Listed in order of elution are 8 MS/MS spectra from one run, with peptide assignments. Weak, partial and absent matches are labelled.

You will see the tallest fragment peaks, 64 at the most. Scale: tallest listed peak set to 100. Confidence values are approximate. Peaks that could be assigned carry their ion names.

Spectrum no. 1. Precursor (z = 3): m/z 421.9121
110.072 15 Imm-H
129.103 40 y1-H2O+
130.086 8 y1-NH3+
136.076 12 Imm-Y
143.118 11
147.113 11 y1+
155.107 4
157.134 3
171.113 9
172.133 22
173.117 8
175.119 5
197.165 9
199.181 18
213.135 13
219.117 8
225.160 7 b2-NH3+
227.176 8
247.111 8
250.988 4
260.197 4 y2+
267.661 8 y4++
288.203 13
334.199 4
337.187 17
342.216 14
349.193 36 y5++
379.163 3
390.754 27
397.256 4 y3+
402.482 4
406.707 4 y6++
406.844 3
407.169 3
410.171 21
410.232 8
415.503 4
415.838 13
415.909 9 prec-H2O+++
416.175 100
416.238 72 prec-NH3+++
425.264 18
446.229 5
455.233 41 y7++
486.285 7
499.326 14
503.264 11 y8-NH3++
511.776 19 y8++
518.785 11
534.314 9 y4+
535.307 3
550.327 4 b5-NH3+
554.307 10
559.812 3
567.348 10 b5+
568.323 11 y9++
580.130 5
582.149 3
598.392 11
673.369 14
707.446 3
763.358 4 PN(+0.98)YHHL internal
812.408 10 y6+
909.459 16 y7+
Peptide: KILPN(+0.98)YHHLK - firm, 99%

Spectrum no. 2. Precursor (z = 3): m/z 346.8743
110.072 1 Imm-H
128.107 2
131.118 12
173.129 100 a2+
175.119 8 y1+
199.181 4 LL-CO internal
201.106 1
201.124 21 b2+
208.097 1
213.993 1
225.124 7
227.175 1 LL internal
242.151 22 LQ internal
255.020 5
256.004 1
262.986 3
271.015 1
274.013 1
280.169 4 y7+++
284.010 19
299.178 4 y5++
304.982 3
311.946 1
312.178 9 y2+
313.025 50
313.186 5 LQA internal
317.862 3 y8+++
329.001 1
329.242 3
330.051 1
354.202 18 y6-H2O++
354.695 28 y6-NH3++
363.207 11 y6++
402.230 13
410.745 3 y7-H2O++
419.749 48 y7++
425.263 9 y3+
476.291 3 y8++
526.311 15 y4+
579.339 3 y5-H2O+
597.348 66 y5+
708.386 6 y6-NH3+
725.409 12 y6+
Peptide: SLLQATLHR - firm, 99%

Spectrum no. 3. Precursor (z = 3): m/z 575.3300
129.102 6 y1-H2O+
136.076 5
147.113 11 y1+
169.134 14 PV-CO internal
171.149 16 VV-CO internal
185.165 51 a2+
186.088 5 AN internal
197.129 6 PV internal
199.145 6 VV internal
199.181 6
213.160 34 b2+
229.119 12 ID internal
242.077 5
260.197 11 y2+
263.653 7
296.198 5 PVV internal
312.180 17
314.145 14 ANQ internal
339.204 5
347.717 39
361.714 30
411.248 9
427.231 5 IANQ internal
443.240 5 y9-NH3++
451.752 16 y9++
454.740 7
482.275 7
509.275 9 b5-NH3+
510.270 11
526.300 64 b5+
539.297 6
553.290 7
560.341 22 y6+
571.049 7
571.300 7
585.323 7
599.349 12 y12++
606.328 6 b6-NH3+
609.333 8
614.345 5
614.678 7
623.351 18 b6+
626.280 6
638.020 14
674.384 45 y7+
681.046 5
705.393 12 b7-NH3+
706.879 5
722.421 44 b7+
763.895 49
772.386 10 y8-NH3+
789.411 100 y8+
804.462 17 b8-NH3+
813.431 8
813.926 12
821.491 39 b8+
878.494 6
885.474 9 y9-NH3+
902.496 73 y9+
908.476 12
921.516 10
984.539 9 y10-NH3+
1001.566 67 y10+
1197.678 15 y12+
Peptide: VIANQPVVIDNGSGVIK with an M+1 precursor - good, 90%

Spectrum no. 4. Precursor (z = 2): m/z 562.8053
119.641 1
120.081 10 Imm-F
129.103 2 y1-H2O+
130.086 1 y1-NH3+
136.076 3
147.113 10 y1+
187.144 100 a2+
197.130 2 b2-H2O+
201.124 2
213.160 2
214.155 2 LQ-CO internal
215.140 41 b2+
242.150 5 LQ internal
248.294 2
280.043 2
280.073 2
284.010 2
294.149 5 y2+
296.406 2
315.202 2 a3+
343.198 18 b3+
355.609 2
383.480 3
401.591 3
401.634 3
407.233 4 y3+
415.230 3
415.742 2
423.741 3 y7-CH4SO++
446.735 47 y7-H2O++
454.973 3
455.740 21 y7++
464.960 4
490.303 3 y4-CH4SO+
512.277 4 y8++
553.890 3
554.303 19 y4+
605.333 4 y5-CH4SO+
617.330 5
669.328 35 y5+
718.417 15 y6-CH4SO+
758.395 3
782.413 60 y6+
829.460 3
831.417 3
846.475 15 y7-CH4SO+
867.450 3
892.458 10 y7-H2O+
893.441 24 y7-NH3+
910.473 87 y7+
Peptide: TLQLDFLM(+15.99)K - firm, 99%

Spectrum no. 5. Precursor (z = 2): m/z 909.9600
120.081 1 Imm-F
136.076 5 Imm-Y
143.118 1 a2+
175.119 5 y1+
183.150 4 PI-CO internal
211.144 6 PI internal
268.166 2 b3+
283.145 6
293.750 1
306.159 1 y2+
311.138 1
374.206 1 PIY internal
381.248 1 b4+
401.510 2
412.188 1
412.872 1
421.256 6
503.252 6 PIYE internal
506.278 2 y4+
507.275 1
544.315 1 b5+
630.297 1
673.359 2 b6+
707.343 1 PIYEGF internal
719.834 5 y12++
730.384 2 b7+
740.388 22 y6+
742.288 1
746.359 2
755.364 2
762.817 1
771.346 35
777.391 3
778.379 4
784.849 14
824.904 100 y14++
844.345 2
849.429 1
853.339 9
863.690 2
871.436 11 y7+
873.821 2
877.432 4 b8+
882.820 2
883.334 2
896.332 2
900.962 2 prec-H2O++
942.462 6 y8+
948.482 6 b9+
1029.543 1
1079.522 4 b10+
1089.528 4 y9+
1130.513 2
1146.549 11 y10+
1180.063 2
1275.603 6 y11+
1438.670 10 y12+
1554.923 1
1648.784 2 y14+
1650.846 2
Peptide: AVPIYEGFAMPHSIMR - firm, 99%

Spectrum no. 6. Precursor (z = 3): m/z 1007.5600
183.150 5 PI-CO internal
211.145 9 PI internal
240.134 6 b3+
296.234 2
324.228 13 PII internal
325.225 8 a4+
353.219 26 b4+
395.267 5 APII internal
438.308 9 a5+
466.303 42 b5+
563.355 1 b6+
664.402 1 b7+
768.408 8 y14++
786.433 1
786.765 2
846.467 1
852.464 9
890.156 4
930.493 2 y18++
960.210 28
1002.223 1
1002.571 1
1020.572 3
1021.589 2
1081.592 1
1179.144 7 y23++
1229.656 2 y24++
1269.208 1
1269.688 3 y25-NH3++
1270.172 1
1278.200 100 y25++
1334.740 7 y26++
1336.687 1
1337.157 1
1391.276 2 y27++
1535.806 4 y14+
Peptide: AAPIIPTPVLTSPGAVPPLPSPSKEEEGLR - tentative, 60%

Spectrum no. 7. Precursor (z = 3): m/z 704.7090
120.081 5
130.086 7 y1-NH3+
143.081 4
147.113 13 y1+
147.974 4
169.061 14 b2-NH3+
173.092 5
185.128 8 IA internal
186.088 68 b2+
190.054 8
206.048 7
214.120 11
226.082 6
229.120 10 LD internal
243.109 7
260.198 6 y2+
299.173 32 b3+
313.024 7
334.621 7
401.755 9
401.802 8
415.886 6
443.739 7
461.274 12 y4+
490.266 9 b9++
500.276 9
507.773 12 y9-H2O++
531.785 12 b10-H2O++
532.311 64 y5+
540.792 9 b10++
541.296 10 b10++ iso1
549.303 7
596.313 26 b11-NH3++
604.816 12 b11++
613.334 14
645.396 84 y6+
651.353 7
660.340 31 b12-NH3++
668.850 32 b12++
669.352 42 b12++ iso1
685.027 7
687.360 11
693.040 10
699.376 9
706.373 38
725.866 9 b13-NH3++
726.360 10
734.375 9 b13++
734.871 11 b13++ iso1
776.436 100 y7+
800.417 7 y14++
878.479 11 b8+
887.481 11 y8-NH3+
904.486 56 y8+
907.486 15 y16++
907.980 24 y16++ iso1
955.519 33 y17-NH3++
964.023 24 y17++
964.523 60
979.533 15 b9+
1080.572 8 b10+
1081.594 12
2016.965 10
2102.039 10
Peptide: GQLLTHLDTTQQMIANSLK - firm, 99%

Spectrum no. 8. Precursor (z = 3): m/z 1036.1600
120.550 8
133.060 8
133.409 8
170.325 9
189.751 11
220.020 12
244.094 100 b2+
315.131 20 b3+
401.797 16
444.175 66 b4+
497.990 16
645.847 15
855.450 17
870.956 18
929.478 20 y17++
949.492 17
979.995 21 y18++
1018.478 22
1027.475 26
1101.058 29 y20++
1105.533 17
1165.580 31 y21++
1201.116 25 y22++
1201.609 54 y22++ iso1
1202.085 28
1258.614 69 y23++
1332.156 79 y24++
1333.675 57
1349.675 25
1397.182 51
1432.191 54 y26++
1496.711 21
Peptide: DQAEFDAEELTSTSVEHIIVNPNAAYDK - good, 90%

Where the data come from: Organism(s): Homo sapiens. Fragmented using HCD.